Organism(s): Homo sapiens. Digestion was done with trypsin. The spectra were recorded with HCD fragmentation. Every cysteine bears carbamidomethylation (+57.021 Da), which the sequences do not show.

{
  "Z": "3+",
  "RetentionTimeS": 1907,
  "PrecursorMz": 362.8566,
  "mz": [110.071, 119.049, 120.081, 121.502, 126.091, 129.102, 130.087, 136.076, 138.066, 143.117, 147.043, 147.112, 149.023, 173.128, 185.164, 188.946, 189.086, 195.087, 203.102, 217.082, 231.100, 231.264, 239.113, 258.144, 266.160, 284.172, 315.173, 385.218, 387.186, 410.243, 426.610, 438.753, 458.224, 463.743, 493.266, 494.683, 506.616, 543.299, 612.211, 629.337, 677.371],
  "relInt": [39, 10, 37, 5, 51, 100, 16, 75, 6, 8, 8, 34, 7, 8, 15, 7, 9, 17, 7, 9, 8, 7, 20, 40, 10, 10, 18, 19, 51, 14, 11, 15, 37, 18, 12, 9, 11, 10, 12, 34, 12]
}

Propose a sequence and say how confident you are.
(ac)-KSEAPFTHK
ID confidence: strong, 90%
Other candidates: K(ac)SEAPFTHK, very weak, 10%
These differ only in where the modification sits.

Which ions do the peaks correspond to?
y1 = 147.112, y2 = 284.172, y3 = 385.218, y5 = 629.337, y5 2+ = 315.173, b2 = 258.144, b3 = 387.186, b4 = 458.224, y1-H2O = 129.102, y1-NH3 = 130.087, y2-H2O = 266.160, a1 = 143.117, int SE-CO = 189.086, int SE = 217.082, int TH = 239.113, H immonium = 110.071, F immonium = 120.081

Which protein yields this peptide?
Nexilin (NEXN, Q0ZGT2), residues 502 to 510.

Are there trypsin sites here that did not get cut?
No cut occurred after K1, so the count is 1.

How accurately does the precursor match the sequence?
The m/z should be 362.8575 in theory, so the error is -2.4 ppm.